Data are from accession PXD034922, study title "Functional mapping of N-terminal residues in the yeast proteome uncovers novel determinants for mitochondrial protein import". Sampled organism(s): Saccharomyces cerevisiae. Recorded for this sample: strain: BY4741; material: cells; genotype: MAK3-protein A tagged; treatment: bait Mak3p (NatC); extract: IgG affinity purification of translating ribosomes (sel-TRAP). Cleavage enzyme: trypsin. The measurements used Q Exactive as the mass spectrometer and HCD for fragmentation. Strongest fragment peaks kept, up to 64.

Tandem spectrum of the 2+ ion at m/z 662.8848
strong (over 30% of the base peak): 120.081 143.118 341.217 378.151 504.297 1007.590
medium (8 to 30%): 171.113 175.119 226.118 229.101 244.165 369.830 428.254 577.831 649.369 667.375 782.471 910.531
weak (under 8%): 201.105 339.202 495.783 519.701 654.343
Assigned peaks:
y2	244.17
y3	341.22
y4	428.25
y7	782.47
y8	910.53
y9	1007.59
y9^2	504.30
y10^2	577.83
b2	171.11
y9-NH3^2	495.78
a2	143.12
internal PQ	226.12
internal PQL	339.20
internal PQLQLS	667.38
imm. F	120.08
Call: GIFPQLQLSPPK
Assignment confidence: very strong, 99%
Mods: none
Precursor mass error: -0.0 ppm
Explained intensity: 78%
Bonds covered: 7 of 11
Peptide ends: one end was not made by the enzyme
Residues the ladder does not order: G1-I2, L6-L8, P11-K12